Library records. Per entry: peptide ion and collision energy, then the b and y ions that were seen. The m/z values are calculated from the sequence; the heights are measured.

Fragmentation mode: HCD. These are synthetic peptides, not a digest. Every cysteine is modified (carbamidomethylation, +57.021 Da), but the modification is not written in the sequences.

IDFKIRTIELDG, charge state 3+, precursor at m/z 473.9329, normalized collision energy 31
mz:191.066 ab:60 y2+
mz:229.118 ab:42 b2+
mz:304.150 ab:3 y3+
mz:376.187 ab:6 b3+
mz:387.237 ab:3 b6++
mz:437.761 ab:10 b7++
mz:494.303 ab:10 b8++
mz:504.282 ab:3 b4+
mz:522.806 ab:2 y9++
mz:558.824 ab:100 b9++
mz:596.340 ab:4 y10++
mz:615.366 ab:19 b10++
mz:653.854 ab:3 y11++
mz:672.880 ab:24 b11++
mz:773.467 ab:1 b6+
mz:874.515 ab:6 b7+
mz:916.510 ab:2 y8+
mz:987.599 ab:4 b8+
mz:1116.641 ab:28 b9+

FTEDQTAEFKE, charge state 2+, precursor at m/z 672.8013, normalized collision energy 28
mz:148.060 ab:10 y1+
mz:249.123 ab:64 b2+
mz:276.155 ab:32 y2+
mz:378.166 ab:7 b3+
mz:423.224 ab:41 y3+
mz:493.193 ab:14 b4+
mz:552.266 ab:24 y4+
mz:599.267 ab:14 y10++
mz:621.251 ab:8 b5+
mz:623.304 ab:30 y5+
mz:722.299 ab:6 b6+
mz:724.351 ab:36 y6+
mz:852.410 ab:24 y7+
mz:922.379 ab:10 b8+
mz:967.437 ab:58 y8+
mz:1096.479 ab:100 y9+
mz:1197.527 ab:40 y10+

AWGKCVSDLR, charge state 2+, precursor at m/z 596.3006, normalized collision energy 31
mz:175.119 ab:12 y1+
mz:258.124 ab:23 b2+
mz:288.203 ab:100 y2+
mz:315.145 ab:2 b3+
mz:403.230 ab:2 y3+
mz:439.232 ab:8 y7++
mz:443.240 ab:2 b4+
mz:467.742 ab:36 y8++
mz:490.262 ab:11 y4+
mz:560.782 ab:20 y9++
mz:589.330 ab:18 y5+
mz:603.271 ab:6 b5+
mz:702.339 ab:3 b6+
mz:749.361 ab:60 y6+
mz:877.456 ab:11 y7+
mz:904.398 ab:18 b8+
mz:934.477 ab:74 y8+

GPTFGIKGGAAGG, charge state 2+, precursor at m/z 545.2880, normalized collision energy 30
mz:133.061 ab:57 y2+
mz:155.081 ab:45 b2+
mz:204.098 ab:20 y3+
mz:256.129 ab:60 b3+
mz:275.135 ab:2 y4+
mz:389.178 ab:6 y6+
mz:403.198 ab:8 b4+
mz:408.224 ab:2 b9++
mz:417.727 ab:5 y10++
mz:443.743 ab:1 b10++
mz:460.219 ab:5 b5+
mz:479.261 ab:4 b11++
mz:507.772 ab:4 b12++
mz:516.777 ab:16 y12++
mz:517.273 ab:43 y7+
mz:573.303 ab:14 b6+
mz:630.357 ab:23 y8+
mz:687.378 ab:100 y9+
mz:701.398 ab:2 b7+
mz:758.420 ab:3 b8+
mz:815.441 ab:4 b9+
mz:834.447 ab:64 y10+
mz:886.478 ab:24 b10+
mz:935.495 ab:38 y11+
mz:957.515 ab:23 b11+

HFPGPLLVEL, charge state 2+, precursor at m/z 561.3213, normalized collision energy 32
mz:132.102 ab:27 y1+
mz:261.145 ab:10 y2+
mz:268.634 ab:13 b5++
mz:285.135 ab:11 b2+
mz:325.176 ab:10 b6++
mz:360.213 ab:6 y3+
mz:381.719 ab:17 b7++
mz:439.209 ab:10 b4+
mz:649.346 ab:65 b6+
mz:762.430 ab:100 b7+
mz:861.498 ab:36 b8+
mz:990.541 ab:17 b9+

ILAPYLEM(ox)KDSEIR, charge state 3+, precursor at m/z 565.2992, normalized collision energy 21
mz:227.175 ab:28 b2+
mz:288.203 ab:2 y2+
mz:298.213 ab:10 b3+
mz:504.278 ab:1 y4+
mz:650.316 ab:1 y10++
mz:698.842 ab:60 y11++
mz:734.361 ab:100 y12++
mz:790.903 ab:18 y13++

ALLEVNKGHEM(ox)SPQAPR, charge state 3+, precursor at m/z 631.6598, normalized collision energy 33
mz:175.119 ab:5 y1+
mz:185.128 ab:86 b2+
mz:272.172 ab:20 y2+
mz:284.664 ab:8 y5++
mz:298.213 ab:22 b3+
mz:343.209 ab:11 y3+
mz:413.245 ab:2 b8++
mz:427.255 ab:12 b4+
mz:471.267 ab:5 y4+
mz:481.775 ab:3 b9++
mz:534.748 ab:10 y9++
mz:546.296 ab:4 b10++
mz:563.259 ab:13 y10++
mz:568.320 ab:43 y5+
mz:619.814 ab:1 b11++
mz:627.306 ab:27 y11++
mz:655.352 ab:31 y6+
mz:663.330 ab:3 b12++
mz:684.328 ab:59 y12++
mz:733.862 ab:85 y13++
mz:798.383 ab:97 y14++
mz:802.388 ab:20 y7+
mz:854.925 ab:100 y15++
mz:911.467 ab:3 y16++
mz:931.430 ab:18 y8+
mz:1068.489 ab:13 y9+
mz:1125.511 ab:27 y10+
mz:1253.606 ab:3 y11+
mz:1367.648 ab:2 y12+

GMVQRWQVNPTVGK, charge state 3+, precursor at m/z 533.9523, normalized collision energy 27
mz:147.113 ab:3 y1+
mz:189.069 ab:23 b2+
mz:204.134 ab:7 y2+
mz:251.155 ab:4 y5++
mz:288.138 ab:6 b3+
mz:303.203 ab:4 y3+
mz:308.177 ab:2 y6++
mz:379.692 ab:2 b6++
mz:404.250 ab:2 y4+
mz:443.721 ab:6 b7++
mz:493.255 ab:4 b8++
mz:501.303 ab:24 y5+
mz:550.277 ab:2 b9++
mz:572.297 ab:3 b5+
mz:592.830 ab:17 y10++
mz:615.346 ab:18 y6+
mz:656.860 ab:64 y11++
mz:706.394 ab:100 y12++
mz:714.414 ab:14 y7+
mz:758.377 ab:3 b6+
mz:842.473 ab:3 y8+
mz:886.435 ab:7 b7+
mz:985.504 ab:2 b8+
mz:1028.552 ab:1 y9+

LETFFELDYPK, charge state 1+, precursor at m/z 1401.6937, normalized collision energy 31
mz:147.113 ab:25 y1+
mz:243.134 ab:17 b2+
mz:244.166 ab:100 y2+
mz:344.182 ab:36 b3+
mz:407.229 ab:99 y3+
mz:522.256 ab:48 y4+
mz:635.340 ab:45 y5+
mz:638.318 ab:56 b5+
mz:764.383 ab:28 y6+
mz:767.361 ab:44 b6+
mz:880.445 ab:20 b7+
mz:911.451 ab:22 y7+
mz:995.472 ab:49 b8+

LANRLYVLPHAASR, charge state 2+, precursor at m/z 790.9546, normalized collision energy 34
mz:175.119 ab:71 y1+
mz:185.128 ab:7 b2+
mz:262.151 ab:9 y2+
mz:299.171 ab:7 b3+
mz:333.188 ab:18 y3+
mz:404.225 ab:9 y4+
mz:455.272 ab:34 b4+
mz:520.816 ab:16 b9++
mz:589.346 ab:39 b10++
mz:624.864 ab:36 b11++
mz:638.337 ab:100 y6+
mz:641.873 ab:18 y11++
mz:660.383 ab:21 b12++
mz:698.894 ab:9 y12++
mz:731.420 ab:7 b6+
mz:734.413 ab:9 y13++
mz:751.421 ab:43 y7+
mz:830.488 ab:32 b7+
mz:850.489 ab:45 y8+
mz:943.572 ab:86 b8+
mz:1013.553 ab:66 y9+
mz:1126.637 ab:57 y10+

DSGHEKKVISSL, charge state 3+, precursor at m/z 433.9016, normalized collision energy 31
mz:110.071 ab:12 immonium H
mz:132.102 ab:100 y1+
mz:203.066 ab:13 b2+
mz:219.134 ab:37 y2+
mz:260.088 ab:2 b3+
mz:306.166 ab:5 y3+
mz:391.693 ab:6 b7++
mz:397.147 ab:13 b4+
mz:441.227 ab:11 b8++
mz:497.769 ab:20 b9++
mz:520.809 ab:4 y9++
mz:526.189 ab:10 b5+
mz:541.285 ab:24 b10++
mz:549.319 ab:26 y10++
mz:584.801 ab:50 b11++
mz:592.835 ab:17 y11++
mz:654.284 ab:4 b6+
mz:774.508 ab:1 y7+
mz:782.379 ab:3 b7+
mz:881.448 ab:3 b8+
mz:903.551 ab:2 y8+
mz:994.532 ab:2 b9+

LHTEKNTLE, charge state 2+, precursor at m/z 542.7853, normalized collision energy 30
mz:148.060 ab:33 y1+
mz:251.150 ab:100 b2+
mz:261.145 ab:16 y2+
mz:352.198 ab:11 b3+
mz:412.717 ab:19 b7++
mz:469.259 ab:20 b8++
mz:476.235 ab:3 y4+
mz:481.241 ab:6 b4+
mz:486.243 ab:64 y8++
mz:604.330 ab:7 y5+
mz:723.378 ab:4 b6+
mz:733.373 ab:10 y6+
mz:824.426 ab:11 b7+
mz:834.420 ab:63 y7+
mz:937.510 ab:8 b8+

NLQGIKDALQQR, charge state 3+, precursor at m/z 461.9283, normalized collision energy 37
mz:175.119 ab:37 y1+
mz:228.134 ab:18 b2+
mz:272.664 ab:2 y4++
mz:303.178 ab:20 y2+
mz:356.193 ab:4 b3+
mz:413.214 ab:7 b4+
mz:420.732 ab:2 b8++
mz:429.743 ab:20 y7++
mz:431.236 ab:51 y3+
mz:486.285 ab:2 y8++
mz:514.796 ab:7 y9++
mz:544.320 ab:32 y4+
mz:615.357 ab:78 y5+
mz:635.367 ab:2 y11++
mz:730.384 ab:100 y6+
mz:769.420 ab:2 b7+
mz:840.457 ab:4 b8+
mz:858.479 ab:42 y7+
mz:953.541 ab:1 b9+
mz:971.563 ab:8 y8+
mz:1028.585 ab:6 y9+